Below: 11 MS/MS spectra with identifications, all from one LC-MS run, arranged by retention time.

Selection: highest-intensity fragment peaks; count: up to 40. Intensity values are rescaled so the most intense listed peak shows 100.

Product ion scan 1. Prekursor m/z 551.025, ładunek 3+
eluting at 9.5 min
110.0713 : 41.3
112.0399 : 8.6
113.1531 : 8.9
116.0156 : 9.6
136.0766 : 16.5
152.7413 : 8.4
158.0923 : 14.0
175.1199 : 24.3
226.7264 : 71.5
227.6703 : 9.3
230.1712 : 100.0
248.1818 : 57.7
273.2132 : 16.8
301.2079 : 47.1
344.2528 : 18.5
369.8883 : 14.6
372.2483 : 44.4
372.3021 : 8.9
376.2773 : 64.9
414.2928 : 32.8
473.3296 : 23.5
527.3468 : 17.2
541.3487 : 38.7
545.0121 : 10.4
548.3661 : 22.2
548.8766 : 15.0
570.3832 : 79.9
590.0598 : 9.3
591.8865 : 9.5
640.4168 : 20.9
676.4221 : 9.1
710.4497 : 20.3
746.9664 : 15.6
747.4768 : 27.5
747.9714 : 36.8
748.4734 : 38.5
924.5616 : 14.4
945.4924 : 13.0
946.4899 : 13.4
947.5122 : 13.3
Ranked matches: {"[TMT6plex]-AAPSPAK[TMT6plex]PPK[TMT6plex]": "99%"}
Peak labels:
110.0713 : 41.3 [unknown]
112.0399 : 8.6 [unknown]
113.1531 : 8.9 [unknown]
116.0156 : 9.6 [unknown]
136.0766 : 16.5 [unknown]
152.7413 : 8.4 [unknown]
158.0923 : 14.0 [unknown]
175.1199 : 24.3 [unknown]
226.7264 : 71.5 [unknown]
227.6703 : 9.3 [unknown]
230.1712 : 100.0 [tag ion]
248.1818 : 57.7 [unknown]
273.2132 : 16.8 [a1]
301.2079 : 47.1 [b1]
344.2528 : 18.5 [a2]
369.8883 : 14.6 [unknown]
372.2483 : 44.4 [b2]
372.3021 : 8.9 [unknown]
376.2773 : 64.9 [y1]
414.2928 : 32.8 [unknown]
473.3296 : 23.5 [y2]
527.3468 : 17.2 [unknown]
541.3487 : 38.7 [b7²⁺]
545.0121 : 10.4 [unknown]
548.3661 : 22.2 [y6²⁺]
548.8766 : 15.0 [y6²⁺ iso1]
570.3832 : 79.9 [y3]
590.0598 : 9.3 [unknown]
591.8865 : 9.5 [y7²⁺]
640.4168 : 20.9 [y8²⁺]
676.4221 : 9.1 [unknown]
710.4497 : 20.3 [int. PSPAK[TMT6plex]]
746.9664 : 15.6 [unknown]
747.4768 : 27.5 [unknown]
747.9714 : 36.8 [unknown]
748.4734 : 38.5 [unknown]
924.5616 : 14.4 [unknown]
945.4924 : 13.0 [unknown]
946.4899 : 13.4 [unknown]
947.5122 : 13.3 [unknown]

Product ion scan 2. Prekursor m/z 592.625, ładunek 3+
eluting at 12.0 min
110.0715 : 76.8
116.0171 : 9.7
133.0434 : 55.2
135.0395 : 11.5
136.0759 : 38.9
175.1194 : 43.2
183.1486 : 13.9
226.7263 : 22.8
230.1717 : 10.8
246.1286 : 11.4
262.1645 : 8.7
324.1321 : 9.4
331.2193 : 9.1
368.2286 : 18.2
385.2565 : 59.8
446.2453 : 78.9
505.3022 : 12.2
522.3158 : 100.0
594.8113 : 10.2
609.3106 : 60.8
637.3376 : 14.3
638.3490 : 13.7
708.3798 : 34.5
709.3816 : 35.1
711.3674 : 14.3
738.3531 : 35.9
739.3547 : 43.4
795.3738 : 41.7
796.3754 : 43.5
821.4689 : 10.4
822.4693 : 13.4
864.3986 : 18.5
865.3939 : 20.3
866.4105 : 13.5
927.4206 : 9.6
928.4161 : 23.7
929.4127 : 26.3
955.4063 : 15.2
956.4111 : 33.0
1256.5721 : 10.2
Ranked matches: {"[TMT6plex]-TDYEGC[Carbamidomethyl]IADHPIR": "90%"}
Peak labels:
110.0715 : 76.8 [H immonium]
116.0171 : 9.7 [unknown]
133.0434 : 55.2 [C(cam) immonium]
135.0395 : 11.5 [unknown]
136.0759 : 38.9 [Y immonium]
175.1194 : 43.2 [y1]
183.1486 : 13.9 [unknown]
226.7263 : 22.8 [unknown]
230.1717 : 10.8 [tag ion]
246.1286 : 11.4 [unknown]
262.1645 : 8.7 [unknown]
324.1321 : 9.4 [int. ADH]
331.2193 : 9.1 [b1]
368.2286 : 18.2 [y3-NH3]
385.2565 : 59.8 [y3]
446.2453 : 78.9 [b2]
505.3022 : 12.2 [unknown]
522.3158 : 100.0 [y4]
594.8113 : 10.2 [unknown]
609.3106 : 60.8 [b3]
637.3376 : 14.3 [y5]
638.3490 : 13.7 [unknown]
708.3798 : 34.5 [y6]
709.3816 : 35.1 [unknown]
711.3674 : 14.3 [unknown]
738.3531 : 35.9 [b4]
739.3547 : 43.4 [unknown]
795.3738 : 41.7 [b5]
796.3754 : 43.5 [unknown]
821.4689 : 10.4 [y7]
822.4693 : 13.4 [unknown]
864.3986 : 18.5 [unknown]
865.3939 : 20.3 [unknown]
866.4105 : 13.5 [unknown]
927.4206 : 9.6 [a6]
928.4161 : 23.7 [unknown]
929.4127 : 26.3 [unknown]
955.4063 : 15.2 [b6]
956.4111 : 33.0 [unknown]
1256.5721 : 10.2 [unknown]

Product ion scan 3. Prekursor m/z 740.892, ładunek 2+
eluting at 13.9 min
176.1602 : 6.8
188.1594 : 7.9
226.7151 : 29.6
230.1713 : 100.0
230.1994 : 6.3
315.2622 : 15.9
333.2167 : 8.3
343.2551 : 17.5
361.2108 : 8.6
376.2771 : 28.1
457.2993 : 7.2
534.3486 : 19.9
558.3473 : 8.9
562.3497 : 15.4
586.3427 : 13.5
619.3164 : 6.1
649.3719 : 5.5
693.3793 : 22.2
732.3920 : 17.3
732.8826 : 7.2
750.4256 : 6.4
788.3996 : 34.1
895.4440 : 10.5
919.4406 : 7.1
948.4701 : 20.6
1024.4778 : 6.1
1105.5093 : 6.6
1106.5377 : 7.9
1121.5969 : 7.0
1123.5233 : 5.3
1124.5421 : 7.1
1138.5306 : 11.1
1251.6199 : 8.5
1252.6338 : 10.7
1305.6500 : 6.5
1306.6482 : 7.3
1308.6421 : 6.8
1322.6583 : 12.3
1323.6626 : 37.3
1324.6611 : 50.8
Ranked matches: {"[TMT6plex]-LNESDMGEK[TMT6plex]": "90%"}
Peak labels:
176.1602 : 6.8 [unknown]
188.1594 : 7.9 [unknown]
226.7151 : 29.6 [unknown]
230.1713 : 100.0 [tag ion]
230.1994 : 6.3 [unknown]
315.2622 : 15.9 [a1]
333.2167 : 8.3 [unknown]
343.2551 : 17.5 [b1]
361.2108 : 8.6 [unknown]
376.2771 : 28.1 [y1]
457.2993 : 7.2 [b2]
534.3486 : 19.9 [unknown]
558.3473 : 8.9 [a3]
562.3497 : 15.4 [unknown]
586.3427 : 13.5 [b3]
619.3164 : 6.1 [unknown]
649.3719 : 5.5 [unknown]
693.3793 : 22.2 [y4]
732.3920 : 17.3 [unknown]
732.8826 : 7.2 [unknown]
750.4256 : 6.4 [unknown]
788.3996 : 34.1 [b5]
895.4440 : 10.5 [y6]
919.4406 : 7.1 [b6]
948.4701 : 20.6 [unknown]
1024.4778 : 6.1 [y7]
1105.5093 : 6.6 [b8]
1106.5377 : 7.9 [unknown]
1121.5969 : 7.0 [unknown]
1123.5233 : 5.3 [unknown]
1124.5421 : 7.1 [unknown]
1138.5306 : 11.1 [y8]
1251.6199 : 8.5 [unknown]
1252.6338 : 10.7 [unknown]
1305.6500 : 6.5 [unknown]
1306.6482 : 7.3 [unknown]
1308.6421 : 6.8 [unknown]
1322.6583 : 12.3 [unknown]
1323.6626 : 37.3 [unknown]
1324.6611 : 50.8 [unknown]

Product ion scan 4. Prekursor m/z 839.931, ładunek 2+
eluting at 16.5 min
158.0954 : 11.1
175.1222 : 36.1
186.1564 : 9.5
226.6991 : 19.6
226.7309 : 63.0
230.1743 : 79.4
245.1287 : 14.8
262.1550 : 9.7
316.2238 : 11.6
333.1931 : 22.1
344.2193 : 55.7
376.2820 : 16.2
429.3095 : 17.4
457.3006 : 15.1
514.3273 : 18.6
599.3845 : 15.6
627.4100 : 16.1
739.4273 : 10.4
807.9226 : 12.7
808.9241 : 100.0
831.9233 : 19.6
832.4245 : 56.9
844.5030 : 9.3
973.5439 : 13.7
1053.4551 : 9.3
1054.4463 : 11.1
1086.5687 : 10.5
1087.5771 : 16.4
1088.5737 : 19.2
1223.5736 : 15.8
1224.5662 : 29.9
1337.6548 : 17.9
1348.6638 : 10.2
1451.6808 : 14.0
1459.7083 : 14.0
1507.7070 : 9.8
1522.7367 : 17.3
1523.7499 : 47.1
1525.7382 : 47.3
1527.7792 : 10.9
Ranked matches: {"[TMT6plex]-NLGLSEENMEASR": "99%"}
Peak labels:
158.0954 : 11.1 [y1-NH3]
175.1222 : 36.1 [y1]
186.1564 : 9.5 [unknown]
226.6991 : 19.6 [unknown]
226.7309 : 63.0 [unknown]
230.1743 : 79.4 [tag ion]
245.1287 : 14.8 [y2-NH3]
262.1550 : 9.7 [y2]
316.2238 : 11.6 [a1]
333.1931 : 22.1 [y3]
344.2193 : 55.7 [b1]
376.2820 : 16.2 [unknown]
429.3095 : 17.4 [a2]
457.3006 : 15.1 [b2]
514.3273 : 18.6 [b3]
599.3845 : 15.6 [unknown]
627.4100 : 16.1 [b4]
739.4273 : 10.4 [unknown]
807.9226 : 12.7 [unknown]
808.9241 : 100.0 [unknown]
831.9233 : 19.6 [unknown]
832.4245 : 56.9 [unknown]
844.5030 : 9.3 [unknown]
973.5439 : 13.7 [unknown]
1053.4551 : 9.3 [unknown]
1054.4463 : 11.1 [unknown]
1086.5687 : 10.5 [b8]
1087.5771 : 16.4 [unknown]
1088.5737 : 19.2 [unknown]
1223.5736 : 15.8 [unknown]
1224.5662 : 29.9 [unknown]
1337.6548 : 17.9 [unknown]
1348.6638 : 10.2 [unknown]
1451.6808 : 14.0 [unknown]
1459.7083 : 14.0 [unknown]
1507.7070 : 9.8 [unknown]
1522.7367 : 17.3 [unknown]
1523.7499 : 47.1 [unknown]
1525.7382 : 47.3 [unknown]
1527.7792 : 10.9 [unknown]

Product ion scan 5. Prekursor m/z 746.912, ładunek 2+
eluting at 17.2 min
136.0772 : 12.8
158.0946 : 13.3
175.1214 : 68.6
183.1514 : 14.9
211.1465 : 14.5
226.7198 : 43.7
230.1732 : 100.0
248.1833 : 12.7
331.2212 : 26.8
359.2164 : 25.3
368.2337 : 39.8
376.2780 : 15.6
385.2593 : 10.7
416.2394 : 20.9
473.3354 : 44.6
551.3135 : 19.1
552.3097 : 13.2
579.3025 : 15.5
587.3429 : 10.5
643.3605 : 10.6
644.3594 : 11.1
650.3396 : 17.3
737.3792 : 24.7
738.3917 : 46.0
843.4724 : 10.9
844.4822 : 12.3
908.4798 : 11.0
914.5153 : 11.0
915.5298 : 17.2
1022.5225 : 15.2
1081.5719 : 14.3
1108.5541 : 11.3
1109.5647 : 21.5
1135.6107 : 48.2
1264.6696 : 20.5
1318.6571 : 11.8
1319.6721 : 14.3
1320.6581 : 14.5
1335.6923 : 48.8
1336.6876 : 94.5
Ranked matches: {"[TMT6plex]-EGYASIGGGSPLR": "99%"}
Peak labels:
136.0772 : 12.8 [Y immonium]
158.0946 : 13.3 [y1-NH3]
175.1214 : 68.6 [y1]
183.1514 : 14.9 [unknown]
211.1465 : 14.5 [unknown]
226.7198 : 43.7 [unknown]
230.1732 : 100.0 [tag ion]
248.1833 : 12.7 [unknown]
331.2212 : 26.8 [a1]
359.2164 : 25.3 [b1]
368.2337 : 39.8 [y3-NH3]
376.2780 : 15.6 [unknown]
385.2593 : 10.7 [y3]
416.2394 : 20.9 [b2]
473.3354 : 44.6 [unknown]
551.3135 : 19.1 [a3]
552.3097 : 13.2 [a3 iso1]
579.3025 : 15.5 [b3]
587.3429 : 10.5 [unknown]
643.3605 : 10.6 [y7]
644.3594 : 11.1 [unknown]
650.3396 : 17.3 [b4]
737.3792 : 24.7 [b5]
738.3917 : 46.0 [precursor-NH3²⁺]
843.4724 : 10.9 [y9]
844.4822 : 12.3 [unknown]
908.4798 : 11.0 [unknown]
914.5153 : 11.0 [y10]
915.5298 : 17.2 [unknown]
1022.5225 : 15.2 [unknown]
1081.5719 : 14.3 [unknown]
1108.5541 : 11.3 [b10]
1109.5647 : 21.5 [unknown]
1135.6107 : 48.2 [unknown]
1264.6696 : 20.5 [unknown]
1318.6571 : 11.8 [unknown]
1319.6721 : 14.3 [unknown]
1320.6581 : 14.5 [unknown]
1335.6923 : 48.8 [unknown]
1336.6876 : 94.5 [unknown]

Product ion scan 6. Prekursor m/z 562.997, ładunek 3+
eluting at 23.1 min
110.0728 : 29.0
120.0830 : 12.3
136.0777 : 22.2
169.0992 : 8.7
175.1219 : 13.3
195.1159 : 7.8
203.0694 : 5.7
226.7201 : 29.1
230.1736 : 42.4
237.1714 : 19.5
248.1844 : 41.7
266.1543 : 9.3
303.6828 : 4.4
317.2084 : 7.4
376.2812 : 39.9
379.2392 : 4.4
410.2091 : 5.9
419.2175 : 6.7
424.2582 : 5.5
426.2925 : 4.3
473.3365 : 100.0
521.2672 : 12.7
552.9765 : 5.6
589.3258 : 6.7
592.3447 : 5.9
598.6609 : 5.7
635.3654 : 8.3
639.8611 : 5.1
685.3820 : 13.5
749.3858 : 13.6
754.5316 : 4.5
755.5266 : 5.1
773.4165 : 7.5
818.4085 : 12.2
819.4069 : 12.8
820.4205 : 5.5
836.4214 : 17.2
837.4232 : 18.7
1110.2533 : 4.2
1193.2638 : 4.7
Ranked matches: {"[TMT6plex]-SM[Oxidation]GLDSPPAIPK[TMT6plex]": "99%"}
Peak labels:
110.0728 : 29.0 [unknown]
120.0830 : 12.3 [unknown]
136.0777 : 22.2 [unknown]
169.0992 : 8.7 [unknown]
175.1219 : 13.3 [unknown]
195.1159 : 7.8 [unknown]
203.0694 : 5.7 [unknown]
226.7201 : 29.1 [unknown]
230.1736 : 42.4 [tag ion]
237.1714 : 19.5 [y2²⁺]
248.1844 : 41.7 [unknown]
266.1543 : 9.3 [int. PPA]
303.6828 : 4.4 [unknown]
317.2084 : 7.4 [b1]
376.2812 : 39.9 [y1]
379.2392 : 4.4 [int. PPAI]
410.2091 : 5.9 [unknown]
419.2175 : 6.7 [unknown]
424.2582 : 5.5 [unknown]
426.2925 : 4.3 [y6²⁺]
473.3365 : 100.0 [y2]
521.2672 : 12.7 [b3]
552.9765 : 5.6 [unknown]
589.3258 : 6.7 [unknown]
592.3447 : 5.9 [unknown]
598.6609 : 5.7 [unknown]
635.3654 : 8.3 [unknown]
639.8611 : 5.1 [unknown]
685.3820 : 13.5 [b5-CH4SO]
749.3858 : 13.6 [b5]
754.5316 : 4.5 [y5]
755.5266 : 5.1 [unknown]
773.4165 : 7.5 [unknown]
818.4085 : 12.2 [b6-H2O]
819.4069 : 12.8 [b6-H2O iso1]
820.4205 : 5.5 [b6-H2O iso2]
836.4214 : 17.2 [b6]
837.4232 : 18.7 [unknown]
1110.2533 : 4.2 [unknown]
1193.2638 : 4.7 [unknown]

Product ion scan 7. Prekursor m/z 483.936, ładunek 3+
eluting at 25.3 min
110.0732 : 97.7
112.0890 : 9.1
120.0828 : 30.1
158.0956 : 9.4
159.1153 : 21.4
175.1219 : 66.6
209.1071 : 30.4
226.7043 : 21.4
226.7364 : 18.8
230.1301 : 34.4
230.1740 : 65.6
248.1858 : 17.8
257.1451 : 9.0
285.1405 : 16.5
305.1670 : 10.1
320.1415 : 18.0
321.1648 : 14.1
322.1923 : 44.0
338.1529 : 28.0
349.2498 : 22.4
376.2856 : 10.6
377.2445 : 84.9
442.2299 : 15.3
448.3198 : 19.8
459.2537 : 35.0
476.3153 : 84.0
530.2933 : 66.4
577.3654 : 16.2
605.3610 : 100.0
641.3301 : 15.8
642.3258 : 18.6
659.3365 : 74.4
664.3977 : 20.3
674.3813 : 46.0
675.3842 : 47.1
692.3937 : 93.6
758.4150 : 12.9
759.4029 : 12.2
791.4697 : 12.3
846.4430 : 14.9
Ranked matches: {"[TMT6plex]-FVESVEAHFR": "99%"}
Peak labels:
110.0732 : 97.7 [H immonium]
112.0890 : 9.1 [R-NH3 immonium]
120.0828 : 30.1 [F immonium]
158.0956 : 9.4 [y1-NH3]
159.1153 : 21.4 [unknown]
175.1219 : 66.6 [y1]
209.1071 : 30.4 [int. AH]
226.7043 : 21.4 [unknown]
226.7364 : 18.8 [unknown]
230.1301 : 34.4 [y3²⁺]
230.1740 : 65.6 [tag ion]
248.1858 : 17.8 [unknown]
257.1451 : 9.0 [int. HF-CO]
285.1405 : 16.5 [int. HF]
305.1670 : 10.1 [y2-NH3]
320.1415 : 18.0 [int. EAH-H2O]
321.1648 : 14.1 [y5-H2O²⁺]
322.1923 : 44.0 [y2]
338.1529 : 28.0 [int. EAH]
349.2498 : 22.4 [a1]
376.2856 : 10.6 [unknown]
377.2445 : 84.9 [b1]
442.2299 : 15.3 [y3-NH3]
448.3198 : 19.8 [a2]
459.2537 : 35.0 [y3]
476.3153 : 84.0 [b2]
530.2933 : 66.4 [y4]
577.3654 : 16.2 [a3]
605.3610 : 100.0 [b3]
641.3301 : 15.8 [y5-H2O]
642.3258 : 18.6 [unknown]
659.3365 : 74.4 [y5]
664.3977 : 20.3 [a4]
674.3813 : 46.0 [b4-H2O]
675.3842 : 47.1 [unknown]
692.3937 : 93.6 [b4]
758.4150 : 12.9 [y6]
759.4029 : 12.2 [unknown]
791.4697 : 12.3 [b5]
846.4430 : 14.9 [unknown]

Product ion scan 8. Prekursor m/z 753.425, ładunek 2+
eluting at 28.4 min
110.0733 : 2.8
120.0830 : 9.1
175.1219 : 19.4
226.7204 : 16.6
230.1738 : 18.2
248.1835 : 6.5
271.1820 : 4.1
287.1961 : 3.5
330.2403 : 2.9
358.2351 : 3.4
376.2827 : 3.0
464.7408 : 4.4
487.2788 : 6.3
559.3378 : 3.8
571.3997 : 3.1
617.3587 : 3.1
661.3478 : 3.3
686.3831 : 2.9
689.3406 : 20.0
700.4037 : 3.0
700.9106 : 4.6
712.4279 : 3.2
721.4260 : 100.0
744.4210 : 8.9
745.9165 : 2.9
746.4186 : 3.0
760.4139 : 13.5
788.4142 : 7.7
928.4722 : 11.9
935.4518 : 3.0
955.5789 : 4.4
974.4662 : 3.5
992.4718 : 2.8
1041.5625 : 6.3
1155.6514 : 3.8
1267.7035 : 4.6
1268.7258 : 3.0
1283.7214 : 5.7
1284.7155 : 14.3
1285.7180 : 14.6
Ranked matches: {"[TMT6plex]-GAESDVM[Oxidation]GLLLR": "99%"}
Peak labels:
110.0733 : 2.8 [unknown]
120.0830 : 9.1 [unknown]
175.1219 : 19.4 [y1]
226.7204 : 16.6 [unknown]
230.1738 : 18.2 [tag ion]
248.1835 : 6.5 [unknown]
271.1820 : 4.1 [y2-NH3]
287.1961 : 3.5 [b1]
330.2403 : 2.9 [a2]
358.2351 : 3.4 [b2]
376.2827 : 3.0 [unknown]
464.7408 : 4.4 [unknown]
487.2788 : 6.3 [b3]
559.3378 : 3.8 [unknown]
571.3997 : 3.1 [y5]
617.3587 : 3.1 [unknown]
661.3478 : 3.3 [a5]
686.3831 : 2.9 [unknown]
689.3406 : 20.0 [b5]
700.4037 : 3.0 [unknown]
700.9106 : 4.6 [unknown]
712.4279 : 3.2 [unknown]
721.4260 : 100.0 [precursor-CH4SO²⁺]
744.4210 : 8.9 [precursor-H2O²⁺]
745.9165 : 2.9 [unknown]
746.4186 : 3.0 [unknown]
760.4139 : 13.5 [a6]
788.4142 : 7.7 [b6]
928.4722 : 11.9 [b8-CH4SO]
935.4518 : 3.0 [b7]
955.5789 : 4.4 [y9-CH4SO]
974.4662 : 3.5 [b8-H2O]
992.4718 : 2.8 [b8]
1041.5625 : 6.3 [b9-CH4SO]
1155.6514 : 3.8 [y11-CH4SO]
1267.7035 : 4.6 [unknown]
1268.7258 : 3.0 [unknown]
1283.7214 : 5.7 [unknown]
1284.7155 : 14.3 [unknown]
1285.7180 : 14.6 [unknown]

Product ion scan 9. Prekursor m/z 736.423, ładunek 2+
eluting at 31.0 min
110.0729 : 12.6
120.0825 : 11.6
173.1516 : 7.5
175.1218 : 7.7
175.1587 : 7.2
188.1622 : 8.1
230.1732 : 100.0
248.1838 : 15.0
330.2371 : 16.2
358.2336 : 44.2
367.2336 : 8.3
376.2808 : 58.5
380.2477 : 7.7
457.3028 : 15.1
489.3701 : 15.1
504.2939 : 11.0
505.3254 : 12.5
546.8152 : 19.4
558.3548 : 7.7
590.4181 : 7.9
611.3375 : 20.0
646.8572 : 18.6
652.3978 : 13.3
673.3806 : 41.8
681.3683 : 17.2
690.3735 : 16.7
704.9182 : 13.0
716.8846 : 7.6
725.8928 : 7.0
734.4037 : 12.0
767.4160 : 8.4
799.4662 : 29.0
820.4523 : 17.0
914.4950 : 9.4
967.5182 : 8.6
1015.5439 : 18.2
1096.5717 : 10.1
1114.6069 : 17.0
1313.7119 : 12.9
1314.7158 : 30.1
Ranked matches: {"[TMT6plex]-QVTDFFEK[TMT6plex]": "99%"}
Peak labels:
110.0729 : 12.6 [unknown]
120.0825 : 11.6 [F immonium]
173.1516 : 7.5 [unknown]
175.1218 : 7.7 [unknown]
175.1587 : 7.2 [unknown]
188.1622 : 8.1 [unknown]
230.1732 : 100.0 [tag ion]
248.1838 : 15.0 [unknown]
330.2371 : 16.2 [a1]
358.2336 : 44.2 [b1]
367.2336 : 8.3 [unknown]
376.2808 : 58.5 [y1]
380.2477 : 7.7 [unknown]
457.3028 : 15.1 [b2]
489.3701 : 15.1 [unknown]
504.2939 : 11.0 [unknown]
505.3254 : 12.5 [y2]
546.8152 : 19.4 [unknown]
558.3548 : 7.7 [b3]
590.4181 : 7.9 [unknown]
611.3375 : 20.0 [unknown]
646.8572 : 18.6 [unknown]
652.3978 : 13.3 [y3]
673.3806 : 41.8 [b4]
681.3683 : 17.2 [unknown]
690.3735 : 16.7 [unknown]
704.9182 : 13.0 [unknown]
716.8846 : 7.6 [unknown]
725.8928 : 7.0 [unknown]
734.4037 : 12.0 [unknown]
767.4160 : 8.4 [unknown]
799.4662 : 29.0 [y4]
820.4523 : 17.0 [b5]
914.4950 : 9.4 [y5]
967.5182 : 8.6 [b6]
1015.5439 : 18.2 [y6]
1096.5717 : 10.1 [b7]
1114.6069 : 17.0 [y7]
1313.7119 : 12.9 [unknown]
1314.7158 : 30.1 [unknown]

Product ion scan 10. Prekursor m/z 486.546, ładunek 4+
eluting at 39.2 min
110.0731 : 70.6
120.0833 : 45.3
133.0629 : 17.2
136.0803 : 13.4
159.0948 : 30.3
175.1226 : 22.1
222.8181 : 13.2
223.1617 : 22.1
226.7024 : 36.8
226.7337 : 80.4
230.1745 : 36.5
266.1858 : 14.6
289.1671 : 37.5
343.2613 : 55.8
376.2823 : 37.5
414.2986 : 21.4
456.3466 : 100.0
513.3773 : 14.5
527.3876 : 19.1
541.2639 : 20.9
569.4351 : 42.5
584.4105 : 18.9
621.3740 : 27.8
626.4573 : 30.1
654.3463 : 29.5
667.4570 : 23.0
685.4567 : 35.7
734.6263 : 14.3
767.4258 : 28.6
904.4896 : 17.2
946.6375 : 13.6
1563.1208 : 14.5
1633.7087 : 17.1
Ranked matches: {"[TMT6plex]-LLIIDEIHLLHDNR": "99%"}
Peak labels:
110.0731 : 70.6 [H immonium]
120.0833 : 45.3 [unknown]
133.0629 : 17.2 [unknown]
136.0803 : 13.4 [unknown]
159.0948 : 30.3 [unknown]
175.1226 : 22.1 [y1]
222.8181 : 13.2 [unknown]
223.1617 : 22.1 [unknown]
226.7024 : 36.8 [unknown]
226.7337 : 80.4 [unknown]
230.1745 : 36.5 [tag ion]
266.1858 : 14.6 [unknown]
289.1671 : 37.5 [y2]
343.2613 : 55.8 [b1]
376.2823 : 37.5 [unknown]
414.2986 : 21.4 [unknown]
456.3466 : 100.0 [b2]
513.3773 : 14.5 [unknown]
527.3876 : 19.1 [unknown]
541.2639 : 20.9 [y4]
569.4351 : 42.5 [b3]
584.4105 : 18.9 [unknown]
621.3740 : 27.8 [unknown]
626.4573 : 30.1 [unknown]
654.3463 : 29.5 [y5]
667.4570 : 23.0 [unknown]
685.4567 : 35.7 [unknown]
734.6263 : 14.3 [unknown]
767.4258 : 28.6 [y6]
904.4896 : 17.2 [y7]
946.6375 : 13.6 [unknown]
1563.1208 : 14.5 [unknown]
1633.7087 : 17.1 [unknown]

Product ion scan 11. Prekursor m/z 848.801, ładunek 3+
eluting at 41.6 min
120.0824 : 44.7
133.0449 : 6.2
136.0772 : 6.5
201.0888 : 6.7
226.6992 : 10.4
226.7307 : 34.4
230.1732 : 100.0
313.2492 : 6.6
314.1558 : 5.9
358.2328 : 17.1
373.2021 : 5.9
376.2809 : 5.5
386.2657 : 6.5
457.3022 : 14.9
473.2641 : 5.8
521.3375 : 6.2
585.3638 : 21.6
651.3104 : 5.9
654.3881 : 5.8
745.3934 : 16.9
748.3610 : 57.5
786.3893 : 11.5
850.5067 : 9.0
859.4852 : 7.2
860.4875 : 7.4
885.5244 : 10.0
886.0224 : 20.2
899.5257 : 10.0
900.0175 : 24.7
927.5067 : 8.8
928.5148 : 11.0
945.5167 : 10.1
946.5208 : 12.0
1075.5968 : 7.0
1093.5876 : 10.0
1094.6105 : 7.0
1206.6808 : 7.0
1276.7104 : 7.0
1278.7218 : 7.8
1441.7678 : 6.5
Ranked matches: {"[TMT6plex]-QVQC[Carbamidomethyl]ISFIAYK[TMT6plex]PPSFTEA": "90%"}
Peak labels:
120.0824 : 44.7 [F immonium]
133.0449 : 6.2 [C(cam) immonium]
136.0772 : 6.5 [Y immonium]
201.0888 : 6.7 [y2-H2O]
226.6992 : 10.4 [unknown]
226.7307 : 34.4 [unknown]
230.1732 : 100.0 [tag ion]
313.2492 : 6.6 [unknown]
314.1558 : 5.9 [unknown]
358.2328 : 17.1 [b1]
373.2021 : 5.9 [unknown]
376.2809 : 5.5 [unknown]
386.2657 : 6.5 [unknown]
457.3022 : 14.9 [b2]
473.2641 : 5.8 [unknown]
521.3375 : 6.2 [unknown]
585.3638 : 21.6 [b3]
651.3104 : 5.9 [y6]
654.3881 : 5.8 [unknown]
745.3934 : 16.9 [b4]
748.3610 : 57.5 [y7]
786.3893 : 11.5 [unknown]
850.5067 : 9.0 [unknown]
859.4852 : 7.2 [unknown]
860.4875 : 7.4 [unknown]
885.5244 : 10.0 [unknown]
886.0224 : 20.2 [unknown]
899.5257 : 10.0 [unknown]
900.0175 : 24.7 [unknown]
927.5067 : 8.8 [b6-H2O]
928.5148 : 11.0 [unknown]
945.5167 : 10.1 [b6]
946.5208 : 12.0 [b6 iso1]
1075.5968 : 7.0 [unknown]
1093.5876 : 10.0 [unknown]
1094.6105 : 7.0 [unknown]
1206.6808 : 7.0 [unknown]
1276.7104 : 7.0 [b9]
1278.7218 : 7.8 [unknown]
1441.7678 : 6.5 [unknown]

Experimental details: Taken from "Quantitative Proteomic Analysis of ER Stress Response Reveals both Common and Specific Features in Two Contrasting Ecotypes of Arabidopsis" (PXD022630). organism=Arabidopsis thaliana. Sample conditions: material: whole seedlings. The peptides come from proteins digested with trypsin. Instrument and fragmentation method: Q Exactive, HCD.